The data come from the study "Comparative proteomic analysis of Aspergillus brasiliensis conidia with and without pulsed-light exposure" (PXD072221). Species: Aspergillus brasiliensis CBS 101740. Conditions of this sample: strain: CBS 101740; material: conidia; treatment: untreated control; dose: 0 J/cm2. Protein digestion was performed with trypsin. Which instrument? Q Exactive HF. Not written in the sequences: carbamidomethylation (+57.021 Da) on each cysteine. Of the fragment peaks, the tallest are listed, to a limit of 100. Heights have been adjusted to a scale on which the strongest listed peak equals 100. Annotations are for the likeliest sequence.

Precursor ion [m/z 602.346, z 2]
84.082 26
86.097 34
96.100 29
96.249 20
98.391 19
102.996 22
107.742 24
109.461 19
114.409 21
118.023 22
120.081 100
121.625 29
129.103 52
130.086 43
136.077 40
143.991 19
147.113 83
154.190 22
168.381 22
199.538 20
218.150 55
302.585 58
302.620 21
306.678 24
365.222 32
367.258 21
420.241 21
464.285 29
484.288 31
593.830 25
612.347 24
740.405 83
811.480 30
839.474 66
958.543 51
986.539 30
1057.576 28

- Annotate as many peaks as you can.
  147.11	y1
218.15	y2
365.22	y3
464.29	y4
484.29	b4
612.35	b6
306.68	b6^2+
740.41	b7
839.47	b8
420.24	b8^2+
986.54	b9
1057.58	b10
129.10	y1-18
130.09	y1-17
811.48	a8
958.54	a9
593.83	prec-17^2+
84.08	immonium K-17
86.10	immonium L/I
120.08	immonium F

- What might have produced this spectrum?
  1. RLVDGAQVFAK 99%

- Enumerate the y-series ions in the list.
  y1, y2, y3 and y4.

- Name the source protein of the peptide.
  Amine oxidase domain-containing protein (ASPBRDRAFT_38309, A0A1L9UWC2), residues 518 to 528.

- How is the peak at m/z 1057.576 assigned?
  The m/z 1057.576 peak is b10, meaning the first 10 residues (RLVDGAQVFA), charge 1+.